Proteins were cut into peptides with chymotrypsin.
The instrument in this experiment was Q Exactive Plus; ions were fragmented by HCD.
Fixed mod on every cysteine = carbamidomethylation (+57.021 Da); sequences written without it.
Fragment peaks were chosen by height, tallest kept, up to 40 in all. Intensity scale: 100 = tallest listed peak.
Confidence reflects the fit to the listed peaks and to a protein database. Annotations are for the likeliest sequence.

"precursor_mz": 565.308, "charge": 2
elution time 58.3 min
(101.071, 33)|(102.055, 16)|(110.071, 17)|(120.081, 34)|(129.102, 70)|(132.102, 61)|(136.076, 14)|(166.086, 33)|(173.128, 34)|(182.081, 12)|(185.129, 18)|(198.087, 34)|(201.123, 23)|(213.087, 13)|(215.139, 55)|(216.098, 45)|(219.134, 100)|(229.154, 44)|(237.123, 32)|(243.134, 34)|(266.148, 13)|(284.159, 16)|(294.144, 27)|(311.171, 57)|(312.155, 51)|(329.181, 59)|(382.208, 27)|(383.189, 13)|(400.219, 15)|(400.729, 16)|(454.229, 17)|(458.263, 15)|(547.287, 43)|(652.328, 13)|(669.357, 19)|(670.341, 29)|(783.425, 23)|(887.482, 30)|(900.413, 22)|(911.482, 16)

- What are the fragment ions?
  132.102 → y1 +L
219.134 → y2 +S
887.482 → y8
243.134 → b2 +LE
458.263 → b4 +KS
670.341 → b6 +PD
783.425 → b7 +L
911.482 → b8 +Q
201.123 → y2-H2O
329.181 → y3-H2O
652.328 → b6-H2O
215.139 → a2
454.229 → internal-PDLQ
101.071 → imm. Q
102.055 → imm. E

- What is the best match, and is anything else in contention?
  #1 LEKSPDLQSL (confidence 99%)

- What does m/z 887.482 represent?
  The peak at m/z 887.482 is assigned to y8, which represents the last 8 residues (KSPDLQSL), charge 1+.

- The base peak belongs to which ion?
  Assignment for m/z 219.134: y2, i.e. the last 2 residues (SL), charge 1+.

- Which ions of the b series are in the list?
  b2, b4, b6, b7 and b8.